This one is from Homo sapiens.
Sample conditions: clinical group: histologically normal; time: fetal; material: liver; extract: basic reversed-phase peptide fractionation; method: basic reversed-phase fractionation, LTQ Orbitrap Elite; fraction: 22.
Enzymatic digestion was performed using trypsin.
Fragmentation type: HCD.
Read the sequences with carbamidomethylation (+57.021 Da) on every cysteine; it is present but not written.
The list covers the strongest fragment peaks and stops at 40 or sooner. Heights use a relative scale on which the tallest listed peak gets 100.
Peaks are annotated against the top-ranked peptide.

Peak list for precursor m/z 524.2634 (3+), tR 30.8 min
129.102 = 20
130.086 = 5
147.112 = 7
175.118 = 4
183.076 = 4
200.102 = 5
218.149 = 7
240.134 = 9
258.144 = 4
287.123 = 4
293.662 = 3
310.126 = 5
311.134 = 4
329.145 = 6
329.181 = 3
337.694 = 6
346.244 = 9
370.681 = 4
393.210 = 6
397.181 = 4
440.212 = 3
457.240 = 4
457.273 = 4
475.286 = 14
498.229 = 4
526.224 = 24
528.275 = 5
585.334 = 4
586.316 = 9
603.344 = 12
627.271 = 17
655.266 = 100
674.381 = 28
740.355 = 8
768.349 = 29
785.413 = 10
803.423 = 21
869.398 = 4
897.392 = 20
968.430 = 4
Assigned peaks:
- y1, 147.112
- y2, 218.149
- y3, 346.244
- y4, 475.286
- y5, 603.344
- y6, 674.381
- y6^2+, 337.694
- y7, 803.423
- b3, 397.181
- b4, 526.224
- b5, 655.266
- b6, 768.349
- b7, 897.392
- b8, 968.430
- y1-18, 129.102
- y1-17, 130.086
- y4-18, 457.273
- y5-18, 585.334
- y5-17, 586.316
- y5-17^2+, 293.662
- y6-17^2+, 329.181
- y7-18, 785.413
- y7-18^2+, 393.210
- a4, 498.229
- a5, 627.271
- a6, 740.355
- a7, 869.398
- int(AQ), 200.102
- int(EK-18), 240.134
- int(EK), 258.144
- int(EAQ-18), 311.134
- int(EAQ), 329.145
- int(AQEK), 457.240
Candidate sequences: {"(-17.03)-QREEEIEAQEKAK": "confident"}
PTMs: cyclisation to pyroglutamate on the N-terminus
Monoisotopic mass: 1569.7635 Da
Precursor mass error: +3.1 ppm
Explained intensity: 94%
Bonds covered: 10 of 12
Protein: DnaJ homolog subfamily C member 8 (DNAJC8, O75937)
Location: 191-203
Protein's organism: Homo sapiens
Measured neutral mass: 1569.768 Da